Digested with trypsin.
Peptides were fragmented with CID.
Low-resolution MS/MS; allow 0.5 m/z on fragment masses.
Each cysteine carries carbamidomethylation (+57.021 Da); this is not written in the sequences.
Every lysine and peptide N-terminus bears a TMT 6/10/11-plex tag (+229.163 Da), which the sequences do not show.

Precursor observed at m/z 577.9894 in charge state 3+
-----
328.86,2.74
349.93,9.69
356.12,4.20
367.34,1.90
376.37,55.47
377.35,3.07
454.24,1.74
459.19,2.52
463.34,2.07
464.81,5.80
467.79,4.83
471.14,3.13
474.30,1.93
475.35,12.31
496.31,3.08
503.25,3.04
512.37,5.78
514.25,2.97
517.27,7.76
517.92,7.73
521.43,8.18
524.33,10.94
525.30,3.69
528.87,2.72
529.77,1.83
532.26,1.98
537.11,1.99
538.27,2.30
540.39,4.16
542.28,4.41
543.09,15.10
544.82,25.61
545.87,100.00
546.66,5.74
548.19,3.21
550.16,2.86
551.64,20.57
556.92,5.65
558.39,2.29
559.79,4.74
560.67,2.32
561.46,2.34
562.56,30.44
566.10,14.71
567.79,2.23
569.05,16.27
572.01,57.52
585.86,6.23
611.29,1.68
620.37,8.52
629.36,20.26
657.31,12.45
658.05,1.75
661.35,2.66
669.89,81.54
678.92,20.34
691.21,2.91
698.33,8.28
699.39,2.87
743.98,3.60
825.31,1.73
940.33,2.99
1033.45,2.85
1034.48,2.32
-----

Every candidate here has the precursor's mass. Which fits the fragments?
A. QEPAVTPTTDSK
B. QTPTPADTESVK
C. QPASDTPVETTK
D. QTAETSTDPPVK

B
Ion types: b and y; matched: 3 for A, 10 for B, 3 for C and 6 for D.

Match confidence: firm, 99%
Identified fragments:
376.37,y_1
475.35,y_2
562.56,y_3
459.19,b_2
657.31,b_4
521.43,b_8 2+
585.86,b_9 2+
620.37,b_10-H2O 2+
669.89,b_11-H2O 2+
629.36,b_10 2+ or a_4
678.92,b_11 2+ or y_11-H2O 2+
572.01,precursor-H2O 3+
377.35,y_1 13C